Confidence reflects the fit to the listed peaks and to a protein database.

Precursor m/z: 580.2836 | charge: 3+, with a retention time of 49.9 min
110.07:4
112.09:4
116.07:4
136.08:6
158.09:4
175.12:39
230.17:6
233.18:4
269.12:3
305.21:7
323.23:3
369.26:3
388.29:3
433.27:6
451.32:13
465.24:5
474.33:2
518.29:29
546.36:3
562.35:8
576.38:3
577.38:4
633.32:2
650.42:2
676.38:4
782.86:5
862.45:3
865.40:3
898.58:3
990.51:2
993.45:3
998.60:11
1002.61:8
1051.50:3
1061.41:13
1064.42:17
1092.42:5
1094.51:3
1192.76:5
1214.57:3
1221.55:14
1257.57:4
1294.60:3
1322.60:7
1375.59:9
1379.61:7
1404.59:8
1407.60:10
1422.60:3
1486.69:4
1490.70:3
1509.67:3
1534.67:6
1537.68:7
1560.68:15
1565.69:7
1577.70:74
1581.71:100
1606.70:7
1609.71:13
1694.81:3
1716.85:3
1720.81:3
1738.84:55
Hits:
1) [TMTpro]-C[Carbamidomethyl]YTQNIDTLER and a sodium ion in place of a proton (+21.982 Da), position not fixed by the fragments [40%]
Peak assignments: imm R-NH3 = 112.09 | imm Y = 136.08 | y1-NH3 = 158.09 | y1 = 175.12 | cleaved tag = 305.21 | b1 = 465.24 | y4 = 518.29 | y7-NH3 = 865.40 | y8-NH3 = 993.45 | y9-NH3 = 1094.51 | b7 = 1221.55 | y10-NH3 = 1257.57 | a8 = 1294.60 | b8 = 1322.60 | precursor = 1738.84

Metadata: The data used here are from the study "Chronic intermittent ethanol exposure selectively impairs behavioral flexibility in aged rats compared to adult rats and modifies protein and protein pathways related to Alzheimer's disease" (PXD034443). The sample was prepared from Rattus norvegicus. The sample: material: hippocampus; time: aged (70 weeks old at start); tmt mix: ethanol gavage and water gavage rats; fraction: 16. Protease used: trypsin. Recorded on Q Exactive HF.